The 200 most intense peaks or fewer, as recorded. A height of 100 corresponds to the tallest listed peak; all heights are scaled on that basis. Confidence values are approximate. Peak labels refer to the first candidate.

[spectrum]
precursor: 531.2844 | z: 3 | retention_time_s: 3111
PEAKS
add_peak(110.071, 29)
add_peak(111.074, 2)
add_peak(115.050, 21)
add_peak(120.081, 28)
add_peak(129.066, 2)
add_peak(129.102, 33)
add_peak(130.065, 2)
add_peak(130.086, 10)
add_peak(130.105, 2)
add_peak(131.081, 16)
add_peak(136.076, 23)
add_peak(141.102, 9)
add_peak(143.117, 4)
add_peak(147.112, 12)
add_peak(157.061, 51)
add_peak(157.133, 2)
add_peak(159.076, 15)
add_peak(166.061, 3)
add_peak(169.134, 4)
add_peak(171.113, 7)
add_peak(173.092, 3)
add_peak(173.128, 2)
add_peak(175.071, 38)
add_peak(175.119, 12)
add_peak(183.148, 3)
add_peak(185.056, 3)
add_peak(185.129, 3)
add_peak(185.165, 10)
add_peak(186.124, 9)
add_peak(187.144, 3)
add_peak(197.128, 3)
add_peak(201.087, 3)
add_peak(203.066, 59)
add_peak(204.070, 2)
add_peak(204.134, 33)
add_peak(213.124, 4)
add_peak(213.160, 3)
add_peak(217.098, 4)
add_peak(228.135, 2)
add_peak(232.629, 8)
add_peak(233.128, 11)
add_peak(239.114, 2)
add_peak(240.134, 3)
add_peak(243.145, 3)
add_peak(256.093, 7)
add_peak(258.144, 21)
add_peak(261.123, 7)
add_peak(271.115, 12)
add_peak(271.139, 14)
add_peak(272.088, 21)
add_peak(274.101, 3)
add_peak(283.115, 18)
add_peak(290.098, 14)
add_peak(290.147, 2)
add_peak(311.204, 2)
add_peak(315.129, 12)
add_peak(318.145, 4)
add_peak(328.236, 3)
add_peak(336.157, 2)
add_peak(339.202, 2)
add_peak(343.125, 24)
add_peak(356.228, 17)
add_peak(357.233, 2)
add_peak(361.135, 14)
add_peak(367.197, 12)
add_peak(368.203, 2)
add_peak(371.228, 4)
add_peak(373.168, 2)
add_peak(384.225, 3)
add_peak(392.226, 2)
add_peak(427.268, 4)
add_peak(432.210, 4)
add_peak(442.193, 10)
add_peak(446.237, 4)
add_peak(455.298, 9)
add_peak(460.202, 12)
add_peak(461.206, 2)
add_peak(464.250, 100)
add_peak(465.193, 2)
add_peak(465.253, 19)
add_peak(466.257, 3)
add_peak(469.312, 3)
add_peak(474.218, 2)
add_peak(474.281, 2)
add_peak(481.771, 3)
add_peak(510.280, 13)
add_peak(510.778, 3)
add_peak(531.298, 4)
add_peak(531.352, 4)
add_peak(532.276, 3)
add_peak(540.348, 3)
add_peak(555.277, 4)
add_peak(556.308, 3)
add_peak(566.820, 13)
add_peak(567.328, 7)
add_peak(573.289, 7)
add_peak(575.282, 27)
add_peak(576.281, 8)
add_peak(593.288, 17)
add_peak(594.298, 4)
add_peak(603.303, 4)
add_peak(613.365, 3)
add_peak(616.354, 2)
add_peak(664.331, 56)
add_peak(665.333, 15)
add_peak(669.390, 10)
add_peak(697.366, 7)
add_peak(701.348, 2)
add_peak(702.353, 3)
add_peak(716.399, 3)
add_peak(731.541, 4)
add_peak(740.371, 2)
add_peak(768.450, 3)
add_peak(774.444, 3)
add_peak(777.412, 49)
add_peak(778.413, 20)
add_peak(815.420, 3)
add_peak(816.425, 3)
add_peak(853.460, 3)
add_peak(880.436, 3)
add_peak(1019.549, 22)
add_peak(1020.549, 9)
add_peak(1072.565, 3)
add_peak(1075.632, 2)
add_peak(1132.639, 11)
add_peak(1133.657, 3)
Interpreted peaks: 129.10 = y_1-H2O, 130.09 = y_1-NH3, 130.11 = y_1-H2O isotope, 131.08 = int. SA-CO, 136.08 = Y immonium, 143.12 = int. AV-CO, 147.11 = y_1, 157.13 = int. LA-CO, 159.08 = int. SA, 171.11 = int. AV, 173.09 = int. AE-CO, 175.07 = a_2, 185.06 = b_2-H2O, 185.13 = int. LA, 185.17 = int. VL-CO, 186.12 = y_2-H2O, 201.09 = int. AE, 203.07 = b_2, 204.07 = b_2 isotope, 204.13 = y_2, 213.16 = int. VL, 232.63 = y_4++, 233.13 = int. PY-CO, 240.13 = int. SAV-H2O, 256.09 = int. DSA-H2O, 258.14 = int. SAV, 261.12 = int. PY, 272.09 = b_3-H2O, 274.10 = int. DSA, 290.10 = b_3, 318.15 = int. PYG, 328.24 = int. LK(gg)-CO, 343.13 = b_4-H2O, 356.23 = int. LK(gg), 357.23 = int. LK(gg) isotope, 361.14 = b_4, 367.20 = y_3, 368.20 = y_3 isotope, 371.23 = int. SAVL, 373.17 = int. DSAV, 427.27 = int. K(gg)LA, 432.21 = a_5, 442.19 = b_5-H2O, 446.24 = y_4-H2O, 455.30 = int. VLK(gg), 460.20 = b_5, 461.21 = b_5 isotope, 464.25 = y_4, 465.25 = y_4 isotope, 466.26 = y_4 2nd isotope, 469.31 = int. LK(gg)L, 510.28 = y_8++, 510.78 = y_8++ isotope, 540.35 = int. LK(gg)LA, 555.28 = b_6-H2O, 556.31 = int. K(gg)LAE, 566.82 = y_9++, 573.29 = b_6, 575.28 = y_5-H2O, 576.28 = y_5-H2O isotope, 593.29 = y_5, 616.35 = y_10++, 664.33 = y_6, 665.33 = y_6 isotope, 777.41 = y_7, 778.41 = y_7 isotope, 815.42 = b_7, 1019.55 = y_8, 1020.55 = y_8 isotope, 1132.64 = y_9
Candidates, best first:
- SDSAVLK(gg)LAEPYGK, 99%
Elemental formula: C70H114N18O24; Calculated monoisotopic mass: 1590.8253 Da; Mass error: +3.8 ppm; Matched intensity: 72%; Observed mass: 1590.831 Da; Order not shown by the fragments: S1-D2

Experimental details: Sample: Mus musculus. Sample conditions: material: macrophages; treatment: interleukin-4; extract: K-ε-GG ubiquitin remnant peptide enrichment. Digestion was done with trypsin. MS2 spectra: HCD, acquired on Q Exactive.